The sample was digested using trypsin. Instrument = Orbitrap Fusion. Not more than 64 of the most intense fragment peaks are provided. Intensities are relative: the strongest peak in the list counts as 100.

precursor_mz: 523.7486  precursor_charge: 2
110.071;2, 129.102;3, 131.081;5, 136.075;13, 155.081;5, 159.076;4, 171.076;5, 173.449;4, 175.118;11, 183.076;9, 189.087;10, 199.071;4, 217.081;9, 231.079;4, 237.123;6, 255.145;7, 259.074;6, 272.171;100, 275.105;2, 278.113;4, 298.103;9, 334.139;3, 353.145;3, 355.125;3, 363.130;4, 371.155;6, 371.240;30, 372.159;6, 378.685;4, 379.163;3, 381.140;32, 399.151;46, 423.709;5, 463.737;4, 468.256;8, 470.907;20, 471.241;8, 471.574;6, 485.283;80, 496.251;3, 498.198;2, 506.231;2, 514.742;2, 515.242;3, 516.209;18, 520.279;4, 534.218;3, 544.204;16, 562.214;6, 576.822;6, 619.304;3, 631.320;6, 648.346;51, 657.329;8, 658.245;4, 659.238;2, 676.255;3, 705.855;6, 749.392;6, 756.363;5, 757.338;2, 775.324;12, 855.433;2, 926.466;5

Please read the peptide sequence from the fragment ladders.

Neutral precursor mass: 1045.483 Da, from m/z 523.7486 at charge 2+.

y ions: C-terminus first, starting mass water plus a proton (19.018):
y1 175.118: +156.100 = R
y2 272.171: +97.053 = P
y3 371.240: +99.069 = V
y4 485.283: +114.043 = N
y5 648.346: +163.063 = Y
y6 749.392: +101.046 = T
Remainder from the last y ion to MH+: 297.10 = a gap, not read here

b series, N-terminal end first, starting from the mass of a proton (1.007):
b(n) 183.076: +182.069 = a gap, not read here
b(n) 298.103: +115.027 = D
b(n) 399.151: +101.048 = T
b(n) 562.214: +163.063 = Y
b(n) 676.255: +114.041 = N
b(n) 775.324: +99.069 = V
Going from the last b ion to the whole peptide (MH+ minus water): 253.16 = a gap consistent with P + R

Reading, N- to C-terminus: (182.069 Da)DTYNVPR (unresolved stretches are given as masses).

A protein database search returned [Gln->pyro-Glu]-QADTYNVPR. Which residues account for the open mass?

- [Gln->pyro-Glu]-QA: calculated 182.069, observed 182.069
Peptide mass: 1045.483 Da (calculated).

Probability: 99%
Peak annotations: 272.171 (y2), 485.283 (y4), 648.346 (y5), 399.151 (b4), 381.140 (b4-H2O), 371.240 (y3), 544.204 (b5-H2O), 136.075 (immonium Y), 775.324 (b7), 175.118 (y1), 189.087 (internal DT-CO), 183.076 (b2), 217.081 (internal DT), 298.103 (b3), 468.256 (y4-NH3), 255.145 (y2-NH3), 749.392 (y6), 631.320 (y5-NH3), 562.214 (b5), 371.155 (a4), 155.081 (a2), 423.709 (y7-H2O 2+), 199.071 (internal DT-H2O), 278.113 (internal YN), 658.245 (b6-H2O), 676.255 (b6), 379.163 (internal TYN), 534.218 (a5), 514.742 (precursor-H2O 2+)